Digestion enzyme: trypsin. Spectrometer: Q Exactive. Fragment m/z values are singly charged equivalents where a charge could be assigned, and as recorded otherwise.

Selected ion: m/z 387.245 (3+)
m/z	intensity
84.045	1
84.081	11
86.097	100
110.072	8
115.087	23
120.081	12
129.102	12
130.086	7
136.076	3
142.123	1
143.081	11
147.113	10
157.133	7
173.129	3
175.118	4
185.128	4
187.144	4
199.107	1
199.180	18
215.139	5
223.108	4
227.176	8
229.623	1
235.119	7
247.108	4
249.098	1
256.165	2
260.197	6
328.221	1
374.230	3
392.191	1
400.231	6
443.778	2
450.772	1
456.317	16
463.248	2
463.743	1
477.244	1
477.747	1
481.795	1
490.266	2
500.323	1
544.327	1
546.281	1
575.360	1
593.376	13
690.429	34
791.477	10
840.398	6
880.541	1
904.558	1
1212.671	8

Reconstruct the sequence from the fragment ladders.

With m/z 387.245 and charge 3+, the precursor has a neutral mass of 1158.713 Da.

y series, reading in from the C-terminus, initial value water plus a proton (19.018):
y1 147.113: +128.095 = K
y2 260.197: +113.084 = L/I
y4 456.317: +196.120 = perhaps P + V (order unknown)
y5 593.376: +137.059 = H
y6 690.429: +97.053 = P
y7 791.477: +101.048 = T
y8 904.558: +113.081 = L/I
Remainder from the last y ion to MH+: 255.16 = perhaps R + V (order unknown)

Stepping through the b ions from the N-terminus, beginning from a proton (1.007):
b2 143.081: +142.074 = perhaps A + A
b3 256.165: +113.084 = L/I

Partial sequence: <gap 142.074>LLTPH<gap 196.120>LK. Each L may be isoleucine.

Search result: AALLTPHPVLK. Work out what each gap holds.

142.074: AA, 142.074 by calculation
196.120: PV, 196.121 by calculation
The whole peptide comes to 1158.712 Da, against 1158.713 measured.

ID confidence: 0.99
Fragment ions:
84.081 K-NH3 immonium
86.097 L/I immonium
110.072 H immonium
115.087 a2
129.102 y1-H2O
130.086 y1-NH3
143.081 b2
147.113 y1
157.133 internal AL-CO
185.128 internal AL
187.144 internal LT-CO
199.107 internal TP
199.180 internal LL-CO
215.139 internal LT
227.176 internal LL
235.119 internal PH
256.165 b3
260.197 y2
328.221 internal LLT
443.778 y8-H2O++
450.772 b9++
456.317 y4
500.323 y9-H2O++
544.327 internal PHPVL
593.376 y5
690.429 y6
791.477 y7
904.558 y8